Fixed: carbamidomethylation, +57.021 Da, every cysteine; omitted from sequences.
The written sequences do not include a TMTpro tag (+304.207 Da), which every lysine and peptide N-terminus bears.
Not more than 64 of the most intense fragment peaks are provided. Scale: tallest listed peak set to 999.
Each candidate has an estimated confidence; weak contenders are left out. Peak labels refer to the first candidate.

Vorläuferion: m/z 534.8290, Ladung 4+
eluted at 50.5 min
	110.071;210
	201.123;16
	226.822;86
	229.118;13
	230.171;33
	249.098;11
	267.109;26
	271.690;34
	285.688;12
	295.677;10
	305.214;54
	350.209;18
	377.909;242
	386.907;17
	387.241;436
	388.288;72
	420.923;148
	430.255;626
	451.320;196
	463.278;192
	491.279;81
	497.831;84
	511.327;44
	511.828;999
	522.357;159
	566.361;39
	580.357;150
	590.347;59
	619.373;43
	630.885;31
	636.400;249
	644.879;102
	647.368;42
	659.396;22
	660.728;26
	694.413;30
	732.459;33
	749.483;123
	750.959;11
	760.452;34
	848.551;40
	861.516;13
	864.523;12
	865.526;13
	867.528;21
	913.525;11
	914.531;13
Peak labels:
110.071	imm. H
201.123	int. EV-CO
229.118	int. EV
249.098	int. HE-H2O
267.109	int. HE
305.214	cleaved tag
387.241	b5 3+
430.255	b6 3+
451.320	y1
463.278	b7 3+
491.279	b2
511.828	b4 2+
522.357	y2
580.357	b5 2+
590.347	b3
619.373	y3-NH3
636.400	y3
644.879	b6 2+
694.413	b7 2+
732.459	y4-NH3
749.483	y4
750.959	b8 2+
848.551	y5
Peptide call: EGVKHEVLNAK
Certainty: very high
Modifications: only the fixed ones; Calculated monoisotopic mass: 2135.2884 Da; Source protein: Protein translocase subunit SecA (secA, Q6MR29); Protein positions: 454-464; Precursor neutral mass: 2135.287 Da; Order not fixed by the main ion series: E1-G2

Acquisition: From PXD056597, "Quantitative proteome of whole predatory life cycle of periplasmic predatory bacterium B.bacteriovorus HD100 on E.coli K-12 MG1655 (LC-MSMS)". The material is from Bdellovibrio bacteriovorus HD100. The sample: strain: HD100 and K-12 MG1655; material: cell pellet; genotype: wild type; medium: Ca/HEPES buffer. Digestion enzyme: trypsin. Measured on Orbitrap Fusion Lumos.